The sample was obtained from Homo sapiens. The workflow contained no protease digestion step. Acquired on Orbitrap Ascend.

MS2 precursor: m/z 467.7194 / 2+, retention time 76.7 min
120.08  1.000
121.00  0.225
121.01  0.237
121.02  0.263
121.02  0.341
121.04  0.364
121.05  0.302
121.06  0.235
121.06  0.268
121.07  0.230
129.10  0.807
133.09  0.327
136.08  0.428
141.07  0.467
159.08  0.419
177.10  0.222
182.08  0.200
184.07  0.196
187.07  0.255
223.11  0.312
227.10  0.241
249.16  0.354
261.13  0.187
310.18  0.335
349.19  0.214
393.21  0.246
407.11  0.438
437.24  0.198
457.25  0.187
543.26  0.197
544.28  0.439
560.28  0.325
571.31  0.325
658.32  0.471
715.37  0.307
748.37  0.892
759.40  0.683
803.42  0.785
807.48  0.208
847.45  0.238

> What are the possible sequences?
GEGFSFKY (99%)

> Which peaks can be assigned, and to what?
{"120.08": "immonium F", "136.08": "immonium Y", "159.08": "a2", "182.08": "y1", "187.07": "b2", "310.18": "y2", "457.25": "y3", "544.28": "y4", "748.37": "y6"}

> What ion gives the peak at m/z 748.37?
You are looking at y6 at m/z 748.37, which corresponds to the last 6 residues (GFSFKY), charge 1+.